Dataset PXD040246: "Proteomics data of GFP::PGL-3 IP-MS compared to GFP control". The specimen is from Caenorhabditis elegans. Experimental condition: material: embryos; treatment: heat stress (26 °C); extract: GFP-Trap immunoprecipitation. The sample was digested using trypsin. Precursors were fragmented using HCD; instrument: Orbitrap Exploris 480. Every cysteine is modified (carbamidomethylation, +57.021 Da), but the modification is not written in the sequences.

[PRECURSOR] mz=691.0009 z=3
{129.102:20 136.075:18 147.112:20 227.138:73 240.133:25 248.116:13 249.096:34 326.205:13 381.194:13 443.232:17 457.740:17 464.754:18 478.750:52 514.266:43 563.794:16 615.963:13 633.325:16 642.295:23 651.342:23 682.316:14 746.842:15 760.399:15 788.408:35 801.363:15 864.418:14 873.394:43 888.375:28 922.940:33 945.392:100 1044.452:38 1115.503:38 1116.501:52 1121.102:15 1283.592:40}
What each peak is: 945.392 (y8); 227.138 (b2); 1116.501 (y10 13C); 478.750 (b9(2+)); 514.266 (b10(2+)); 873.394 (y16(2+)); 1283.592 (y12); 1044.452 (y9); 1115.503 (y10); 788.408 (b7); 922.940 (y17(2+)); 888.375 (y7); 240.133 (int. PAA); 651.342 (b6); 642.295 (y12(2+)); 147.112 (y1); 129.102 (y1-18); 136.075 (immonium Y); 443.232 (b8(2+)); 563.794 (b11(2+)); 633.325 (b6-18); 326.205 (b3)
Proposed peptide: (+42.01)-ALVSHTHPAAVGSTTCYEK
Probability: 0.99
Modifications: acetylation on the N-terminus
Formula: C89H139N25O30S
Error: -1.5 ppm
Explained intensity: 80%
Bond coverage: 10 of 18
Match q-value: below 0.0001
Source protein: Serine/threonine kinase NLK (lit-1, Q9U9Y8)
Residues: 182-200
Taxon: Caenorhabditis elegans
Precursor neutral mass: 2069.981 Da
Stretches of unproven order: A1-L2, S4-T6, S13-E18